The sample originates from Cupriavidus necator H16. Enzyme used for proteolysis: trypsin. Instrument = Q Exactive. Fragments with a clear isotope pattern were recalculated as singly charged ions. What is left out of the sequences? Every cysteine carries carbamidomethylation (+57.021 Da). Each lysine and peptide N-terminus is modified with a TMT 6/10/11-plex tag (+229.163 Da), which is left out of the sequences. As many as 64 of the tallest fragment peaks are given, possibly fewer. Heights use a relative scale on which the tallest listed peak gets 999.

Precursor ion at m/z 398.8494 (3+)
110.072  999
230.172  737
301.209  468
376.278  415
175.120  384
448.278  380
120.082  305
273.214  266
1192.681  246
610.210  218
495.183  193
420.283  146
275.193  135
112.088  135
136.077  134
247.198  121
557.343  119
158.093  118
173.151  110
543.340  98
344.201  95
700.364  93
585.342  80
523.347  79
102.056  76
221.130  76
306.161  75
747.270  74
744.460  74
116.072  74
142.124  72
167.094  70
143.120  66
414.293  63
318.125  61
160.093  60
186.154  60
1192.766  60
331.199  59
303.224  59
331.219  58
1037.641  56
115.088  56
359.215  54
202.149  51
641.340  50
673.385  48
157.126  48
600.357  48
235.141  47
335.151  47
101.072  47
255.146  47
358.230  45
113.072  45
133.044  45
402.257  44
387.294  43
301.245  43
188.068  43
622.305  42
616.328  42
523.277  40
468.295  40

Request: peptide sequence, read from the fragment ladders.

For the precursor at m/z 398.8494 in charge state 3+, the neutral mass is 1193.526 Da.

Take water plus a proton (19.018) as the start and read the y series from the C-terminus:
y1 175.120: +156.102 = R
y2 335.151: +160.031 = C(+57.02)
y3 495.183: +160.032 = C(+57.02)
y4 610.210: +115.027 = D
y5 747.270: +137.060 = H
From the end of the y ladder to the whole peptide (MH+): 447.26 = a gap that fits A + F, after taking off the terminal +229.16 (order open)

b-ion ladder, read starting at the N-terminus, from a single proton (1.007):
b1 301.209: +300.202 = A with the terminal +229.16
b2 448.278: +147.069 = F
b3 585.342: +137.064 = H
b4 700.364: +115.022 = D
Last b -> MH+ - H2O (whole peptide): 476.16 = a gap, left open

Answer: the peptide is AFHDCCR, with calculated mass 1193.527 Da.

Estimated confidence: very strong
Labelled peaks: 110.072 imm. H, 112.088 imm. R-NH3, 120.082 imm. F, 133.044 imm. C(cam), 158.093 y(1)-NH3, 175.120 y(1), 230.172 whole tag, 273.214 a(1), 301.209 b(1), 318.125 y(2)-NH3, 335.151 y(2), 420.283 a(2), 448.278 b(2), 495.183 y(3), 557.343 a(3), 585.342 b(3), 610.210 y(4), 700.364 b(4), 747.270 y(5)